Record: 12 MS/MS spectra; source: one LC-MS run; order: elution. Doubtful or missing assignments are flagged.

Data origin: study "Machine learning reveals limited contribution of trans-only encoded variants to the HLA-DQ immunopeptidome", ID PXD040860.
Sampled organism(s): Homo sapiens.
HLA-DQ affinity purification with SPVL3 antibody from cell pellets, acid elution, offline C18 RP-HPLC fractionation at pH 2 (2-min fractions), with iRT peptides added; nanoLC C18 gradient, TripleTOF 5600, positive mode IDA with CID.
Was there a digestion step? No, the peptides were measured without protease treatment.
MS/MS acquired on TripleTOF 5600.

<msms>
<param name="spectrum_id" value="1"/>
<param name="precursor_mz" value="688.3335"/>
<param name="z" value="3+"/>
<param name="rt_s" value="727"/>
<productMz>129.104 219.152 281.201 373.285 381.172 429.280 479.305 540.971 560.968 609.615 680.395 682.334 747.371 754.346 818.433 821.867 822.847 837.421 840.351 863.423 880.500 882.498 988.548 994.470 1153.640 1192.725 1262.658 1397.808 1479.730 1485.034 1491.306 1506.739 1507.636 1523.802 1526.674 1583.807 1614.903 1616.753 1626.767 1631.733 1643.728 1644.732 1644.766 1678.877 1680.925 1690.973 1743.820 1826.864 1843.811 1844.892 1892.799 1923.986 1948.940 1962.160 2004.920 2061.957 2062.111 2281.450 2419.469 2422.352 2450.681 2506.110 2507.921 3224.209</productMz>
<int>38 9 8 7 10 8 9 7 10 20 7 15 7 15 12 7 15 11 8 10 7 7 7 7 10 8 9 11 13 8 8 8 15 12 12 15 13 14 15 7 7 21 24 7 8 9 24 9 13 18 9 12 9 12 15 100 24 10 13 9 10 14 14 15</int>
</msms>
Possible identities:
  TPTEKDEYACRVNHVTLS (tentative, 60%)
  something else (tentative, 40%)
Fragment ions:
p-H2O³⁺ 682.334
b13²⁺ 754.346
y14-H2O 1616.753
b14 1644.732
b15 1743.820
b16-H2O 1826.864
b16 1844.892

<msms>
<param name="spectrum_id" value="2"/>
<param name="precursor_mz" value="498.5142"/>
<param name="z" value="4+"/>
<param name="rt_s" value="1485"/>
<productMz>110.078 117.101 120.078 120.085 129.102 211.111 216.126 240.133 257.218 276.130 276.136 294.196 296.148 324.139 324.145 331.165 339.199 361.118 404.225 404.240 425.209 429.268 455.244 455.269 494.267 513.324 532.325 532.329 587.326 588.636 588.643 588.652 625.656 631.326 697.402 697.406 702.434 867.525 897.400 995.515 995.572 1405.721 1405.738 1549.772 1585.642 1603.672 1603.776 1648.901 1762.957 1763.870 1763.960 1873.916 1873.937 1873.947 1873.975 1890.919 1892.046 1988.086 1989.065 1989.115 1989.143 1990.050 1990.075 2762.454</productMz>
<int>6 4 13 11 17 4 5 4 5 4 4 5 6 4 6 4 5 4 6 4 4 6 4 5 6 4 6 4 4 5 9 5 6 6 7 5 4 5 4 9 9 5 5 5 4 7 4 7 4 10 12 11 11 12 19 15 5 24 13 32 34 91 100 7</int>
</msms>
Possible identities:
  VQNMLHWSQAVKFQKF (good, 90%)
Modifications: none | Precursor mass error: +1.5 ppm | Protein match: Lysosomal acid lipase/cholesteryl ester hydrolase (LIPA, P38571)
Fragment ions:
imm F 120.078
b2-NH3 211.111
y14³⁺ 588.643
y15³⁺ 631.326
y5 697.402
y7 867.525
y8 995.572
b12-NH3 1405.721
y11 1405.738
y14 1763.870
y15-H2O 1873.947

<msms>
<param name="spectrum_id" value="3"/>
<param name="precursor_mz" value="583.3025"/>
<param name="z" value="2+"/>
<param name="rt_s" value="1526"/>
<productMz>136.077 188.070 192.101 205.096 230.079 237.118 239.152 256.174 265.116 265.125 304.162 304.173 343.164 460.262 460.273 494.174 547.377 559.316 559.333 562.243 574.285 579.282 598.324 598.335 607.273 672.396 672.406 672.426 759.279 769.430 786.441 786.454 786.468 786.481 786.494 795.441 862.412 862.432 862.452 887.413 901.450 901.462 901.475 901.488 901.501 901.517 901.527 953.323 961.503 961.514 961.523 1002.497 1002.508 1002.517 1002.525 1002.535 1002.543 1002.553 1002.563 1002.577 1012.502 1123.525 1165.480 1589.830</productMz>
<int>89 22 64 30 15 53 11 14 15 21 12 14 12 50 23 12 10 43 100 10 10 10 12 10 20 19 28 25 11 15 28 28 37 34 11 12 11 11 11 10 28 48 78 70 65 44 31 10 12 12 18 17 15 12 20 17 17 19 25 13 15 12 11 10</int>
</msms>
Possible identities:
  YTDNLVRVW (firm, 99%)
Modifications: none | Precursor mass error: -2.0 ppm | Protein match: Small ribosomal subunit protein RACK1 (RACK1, P63244)
Fragment ions:
imm Y 136.077
y1 205.096
b2 265.116
y2 304.162
y3 460.262
y4 559.333
b5 607.273
y5 672.426
y6-NH3 769.430
y6 786.468
b7 862.432
y7 901.488
b8 961.514
y8 1002.535

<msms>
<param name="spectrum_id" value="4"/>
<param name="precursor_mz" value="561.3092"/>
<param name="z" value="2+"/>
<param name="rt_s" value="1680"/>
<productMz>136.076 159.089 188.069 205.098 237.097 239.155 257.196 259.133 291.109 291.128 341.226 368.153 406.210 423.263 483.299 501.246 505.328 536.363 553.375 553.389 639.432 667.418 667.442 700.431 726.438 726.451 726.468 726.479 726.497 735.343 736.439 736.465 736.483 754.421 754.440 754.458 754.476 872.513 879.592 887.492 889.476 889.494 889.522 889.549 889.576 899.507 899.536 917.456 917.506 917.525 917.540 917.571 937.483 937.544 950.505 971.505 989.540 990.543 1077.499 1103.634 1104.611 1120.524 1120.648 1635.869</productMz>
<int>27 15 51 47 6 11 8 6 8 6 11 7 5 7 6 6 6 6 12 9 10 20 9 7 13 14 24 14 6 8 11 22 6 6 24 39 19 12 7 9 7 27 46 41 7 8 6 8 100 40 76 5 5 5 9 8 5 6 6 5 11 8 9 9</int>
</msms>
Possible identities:
  ALRVLNSYW (good, 95%)
Modifications: none | Precursor mass error: +0.8 ppm | Protein match: Large ribosomal subunit protein eL15 (RPL15, P61313)
Fragment ions:
imm Y 136.076
imm W 159.089
y1 205.098
b3 341.226
b4-NH3 423.263
b5-NH3 536.363
b5 553.389
a6 639.432
b6 667.418
a7 726.468
b7-H2O 736.439
b7 754.458
a8 889.522
b8-H2O 899.507
b8 917.525
y7 937.483

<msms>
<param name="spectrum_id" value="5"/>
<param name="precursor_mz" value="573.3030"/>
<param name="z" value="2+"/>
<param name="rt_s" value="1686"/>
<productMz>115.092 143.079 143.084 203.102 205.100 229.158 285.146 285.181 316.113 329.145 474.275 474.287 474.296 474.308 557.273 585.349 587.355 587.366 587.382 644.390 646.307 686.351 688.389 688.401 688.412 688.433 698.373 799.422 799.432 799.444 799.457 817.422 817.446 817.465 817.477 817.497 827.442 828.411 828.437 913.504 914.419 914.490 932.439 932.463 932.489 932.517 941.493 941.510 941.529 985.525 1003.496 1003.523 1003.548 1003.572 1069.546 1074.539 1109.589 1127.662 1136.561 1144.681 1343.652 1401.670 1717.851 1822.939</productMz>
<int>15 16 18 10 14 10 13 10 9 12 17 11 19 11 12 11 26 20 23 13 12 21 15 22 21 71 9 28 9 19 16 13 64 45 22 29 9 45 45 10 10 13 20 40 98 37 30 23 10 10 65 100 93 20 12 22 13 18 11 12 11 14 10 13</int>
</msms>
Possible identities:
  AAADETLRLW (firm, 99%)
Modifications: none | Precursor mass error: +3.3 ppm | Protein match: Cell division cycle protein 20 homolog (CDC20, Q12834)
Fragment ions:
b2 143.084
y1 205.100
internal-ADE 316.113
b4 329.145
y3 474.287
y4 587.366
y5 688.412
y6-H2O 799.444
y6 817.465
b8 828.411
y7-H2O 914.490
y7 932.489
b9 941.510
y8-H2O 985.525
y8 1003.523
y9 1074.539

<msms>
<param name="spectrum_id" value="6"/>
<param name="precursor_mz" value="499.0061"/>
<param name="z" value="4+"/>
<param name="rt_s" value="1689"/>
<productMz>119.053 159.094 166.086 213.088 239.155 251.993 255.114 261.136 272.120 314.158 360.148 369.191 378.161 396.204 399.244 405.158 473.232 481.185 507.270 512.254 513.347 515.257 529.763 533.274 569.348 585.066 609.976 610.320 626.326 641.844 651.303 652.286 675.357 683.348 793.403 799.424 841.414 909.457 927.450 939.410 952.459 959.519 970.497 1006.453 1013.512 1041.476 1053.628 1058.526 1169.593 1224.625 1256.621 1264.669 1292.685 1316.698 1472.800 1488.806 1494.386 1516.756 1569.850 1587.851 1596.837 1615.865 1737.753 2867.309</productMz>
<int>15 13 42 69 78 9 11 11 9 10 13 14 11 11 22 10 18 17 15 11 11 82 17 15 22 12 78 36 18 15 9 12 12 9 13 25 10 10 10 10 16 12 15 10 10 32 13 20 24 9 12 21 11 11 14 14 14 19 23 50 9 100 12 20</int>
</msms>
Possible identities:
  DRKDPQETAKLFSVPDF (good, 90%)
Modifications: none | Precursor mass error: +0.0 ppm | Protein match: Major vault protein (MVP, Q14764)
Fragment ions:
y1 166.086
y3 378.161
b9-H2O²⁺ 512.254
b4 515.257
b16³⁺ 609.976
b11²⁺ 641.844
b14-H2O²⁺ 799.424
b8-H2O 952.459
b9 1041.476
b10 1169.593
b11-H2O 1264.669
b13 1516.756
a14 1587.851
b14 1615.865

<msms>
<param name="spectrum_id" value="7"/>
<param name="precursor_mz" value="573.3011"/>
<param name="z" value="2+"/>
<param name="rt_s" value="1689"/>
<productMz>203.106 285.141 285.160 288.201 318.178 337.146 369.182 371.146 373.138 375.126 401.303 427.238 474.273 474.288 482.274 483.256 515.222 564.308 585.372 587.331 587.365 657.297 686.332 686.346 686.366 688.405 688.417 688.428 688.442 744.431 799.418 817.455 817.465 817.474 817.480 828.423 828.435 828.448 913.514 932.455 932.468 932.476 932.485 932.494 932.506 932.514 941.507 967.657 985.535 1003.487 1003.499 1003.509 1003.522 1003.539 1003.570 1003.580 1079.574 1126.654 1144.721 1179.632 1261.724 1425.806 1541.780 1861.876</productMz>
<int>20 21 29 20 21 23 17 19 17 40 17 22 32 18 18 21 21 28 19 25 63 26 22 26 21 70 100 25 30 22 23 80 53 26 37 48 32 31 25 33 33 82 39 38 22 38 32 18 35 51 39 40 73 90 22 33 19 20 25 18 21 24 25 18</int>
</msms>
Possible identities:
  AAADETLRLW (firm, 99%)
Modifications: none | Precursor mass error: -0.0 ppm | Protein match: Cell division cycle protein 20 homolog (CDC20, Q12834)
Fragment ions:
y2 318.178
y3 474.288
y4 587.365
y5 688.417
y6 817.455
b8 828.423
a9 913.514
y7 932.485
b9 941.507
y8 1003.522

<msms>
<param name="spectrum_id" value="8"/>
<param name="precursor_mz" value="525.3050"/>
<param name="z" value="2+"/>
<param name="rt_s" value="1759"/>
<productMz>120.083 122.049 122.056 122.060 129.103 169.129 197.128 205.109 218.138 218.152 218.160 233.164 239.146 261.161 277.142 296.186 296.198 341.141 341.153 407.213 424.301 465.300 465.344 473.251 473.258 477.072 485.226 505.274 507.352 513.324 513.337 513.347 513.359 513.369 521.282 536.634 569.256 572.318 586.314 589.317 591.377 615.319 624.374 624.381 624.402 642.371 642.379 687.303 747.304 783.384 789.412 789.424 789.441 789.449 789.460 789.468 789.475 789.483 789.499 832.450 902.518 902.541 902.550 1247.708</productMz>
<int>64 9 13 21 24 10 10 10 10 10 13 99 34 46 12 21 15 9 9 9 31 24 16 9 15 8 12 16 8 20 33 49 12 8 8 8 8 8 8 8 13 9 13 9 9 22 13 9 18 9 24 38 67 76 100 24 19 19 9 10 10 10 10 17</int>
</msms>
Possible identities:
  FLFEPVVKA (good, 90%)
Modifications: none | Precursor mass error: -0.3 ppm | Protein match: Serine/threonine-protein phosphatase 4 regulatory subunit 3A (PPP4R3A, Q6IN85)
Fragment ions:
imm F 120.083
y2 218.152
a2 233.164
b2 261.161
internal-PVV 296.198
y5 513.337
y6-H2O 624.374
y6 642.379
y7 789.449
b7 832.450
y8 902.541

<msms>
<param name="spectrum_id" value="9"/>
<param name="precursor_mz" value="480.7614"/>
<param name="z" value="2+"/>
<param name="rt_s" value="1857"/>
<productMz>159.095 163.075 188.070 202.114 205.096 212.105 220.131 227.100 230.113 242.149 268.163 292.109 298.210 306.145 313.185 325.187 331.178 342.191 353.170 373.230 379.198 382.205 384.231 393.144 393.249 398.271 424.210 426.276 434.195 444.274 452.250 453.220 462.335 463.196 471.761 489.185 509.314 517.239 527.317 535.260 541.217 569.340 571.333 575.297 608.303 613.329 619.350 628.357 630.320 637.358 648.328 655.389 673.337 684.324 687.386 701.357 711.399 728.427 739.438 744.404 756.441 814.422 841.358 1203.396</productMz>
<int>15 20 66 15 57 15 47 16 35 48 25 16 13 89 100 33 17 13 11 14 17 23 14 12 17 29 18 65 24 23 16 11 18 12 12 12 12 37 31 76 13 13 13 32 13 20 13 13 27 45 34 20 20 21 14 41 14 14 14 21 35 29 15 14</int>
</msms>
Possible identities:
  GALALTQTW (good, 95%)
Modifications: none | Precursor mass error: +0.6 ppm
Fragment ions:
y1 205.096
internal-TQ 230.113
b3 242.149
internal-LAL 298.210
y2 306.145
b4 313.185
b5 426.276
y3 434.195
p-H2O²⁺ 471.761
b6-H2O 509.314
y4-H2O 517.239
b6 527.317
y4 535.260
y5-H2O 630.320
b7-H2O 637.358
y5 648.328
b7 655.389
y6-H2O 701.357

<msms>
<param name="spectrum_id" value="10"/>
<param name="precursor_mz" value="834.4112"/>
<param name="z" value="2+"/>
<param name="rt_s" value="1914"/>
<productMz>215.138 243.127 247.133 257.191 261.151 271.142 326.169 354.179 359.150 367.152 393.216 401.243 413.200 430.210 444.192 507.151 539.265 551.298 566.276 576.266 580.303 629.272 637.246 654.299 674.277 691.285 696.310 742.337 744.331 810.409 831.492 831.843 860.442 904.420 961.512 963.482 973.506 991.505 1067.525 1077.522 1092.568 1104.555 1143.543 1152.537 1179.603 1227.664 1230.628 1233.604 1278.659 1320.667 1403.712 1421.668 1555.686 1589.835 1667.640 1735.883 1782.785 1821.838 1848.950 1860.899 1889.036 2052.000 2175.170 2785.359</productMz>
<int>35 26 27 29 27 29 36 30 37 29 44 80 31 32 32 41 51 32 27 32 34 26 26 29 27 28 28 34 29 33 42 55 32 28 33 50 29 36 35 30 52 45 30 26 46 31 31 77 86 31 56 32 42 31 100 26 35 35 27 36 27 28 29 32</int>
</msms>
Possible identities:
  ELFGETARSIESTLD (fair, 75%)
  something else (speculative, 25%)
Fragment ions:
a2 215.138
y2 247.133
b5 576.266
y9-H2O 973.506
y9 991.505
y10 1092.568
b10 1104.555
b11 1233.604
b12 1320.667
b13 1421.668

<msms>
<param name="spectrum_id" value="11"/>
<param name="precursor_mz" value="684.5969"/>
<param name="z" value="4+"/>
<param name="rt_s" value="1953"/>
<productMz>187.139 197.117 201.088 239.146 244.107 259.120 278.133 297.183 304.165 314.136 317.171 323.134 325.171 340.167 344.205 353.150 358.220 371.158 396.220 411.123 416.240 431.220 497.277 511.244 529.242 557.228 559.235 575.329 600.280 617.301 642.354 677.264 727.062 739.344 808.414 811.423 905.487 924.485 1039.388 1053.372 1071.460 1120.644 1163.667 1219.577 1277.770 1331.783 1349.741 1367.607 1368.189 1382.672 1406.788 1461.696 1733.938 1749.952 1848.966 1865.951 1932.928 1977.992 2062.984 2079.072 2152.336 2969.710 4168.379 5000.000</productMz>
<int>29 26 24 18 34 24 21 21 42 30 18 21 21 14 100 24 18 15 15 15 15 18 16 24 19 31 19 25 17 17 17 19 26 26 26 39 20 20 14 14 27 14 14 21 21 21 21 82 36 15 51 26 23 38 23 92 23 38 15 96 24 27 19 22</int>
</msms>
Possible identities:
  DPTGWVTIDENTGSIKVFRSLDRE (good, 90%)
Modifications: none | Precursor mass error: +0.8 ppm | Protein match: Desmocollin-2 (DSC2, Q02487)
Fragment ions:
y2 304.165
b3 314.136
b4-H2O 353.150
b4 371.158
a5 529.242
b5 557.228
y9²⁺ 575.329
y19³⁺ 727.062
b7-H2O 739.344
y14²⁺ 811.423
y16-H2O²⁺ 924.485
y11 1349.741
p²⁺ 1368.189
y12 1406.788
y16 1865.951

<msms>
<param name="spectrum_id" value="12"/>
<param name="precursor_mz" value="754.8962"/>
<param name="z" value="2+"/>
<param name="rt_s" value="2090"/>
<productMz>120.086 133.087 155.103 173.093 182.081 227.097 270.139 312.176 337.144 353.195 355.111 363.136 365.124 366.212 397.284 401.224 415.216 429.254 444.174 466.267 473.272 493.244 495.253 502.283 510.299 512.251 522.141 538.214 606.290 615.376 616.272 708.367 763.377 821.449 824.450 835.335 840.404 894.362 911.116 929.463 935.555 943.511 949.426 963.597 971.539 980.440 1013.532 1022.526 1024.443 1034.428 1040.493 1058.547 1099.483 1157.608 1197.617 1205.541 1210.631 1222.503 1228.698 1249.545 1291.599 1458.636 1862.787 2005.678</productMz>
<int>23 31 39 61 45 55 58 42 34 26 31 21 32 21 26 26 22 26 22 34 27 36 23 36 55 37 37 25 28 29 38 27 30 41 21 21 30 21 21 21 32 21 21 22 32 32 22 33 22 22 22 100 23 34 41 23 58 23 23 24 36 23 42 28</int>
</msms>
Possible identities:
  LTISSLQAEDVAVY (good, 90%)
Modifications: none | Precursor mass error: +0.6 ppm | Protein match: Immunoglobulin kappa variable 4-1 (IGKV4-1, P06312)
Fragment ions:
y1 182.081
b5 502.283
b6 615.376
b9 943.511
b10 1058.547
b11 1157.608
b12-H2O 1210.631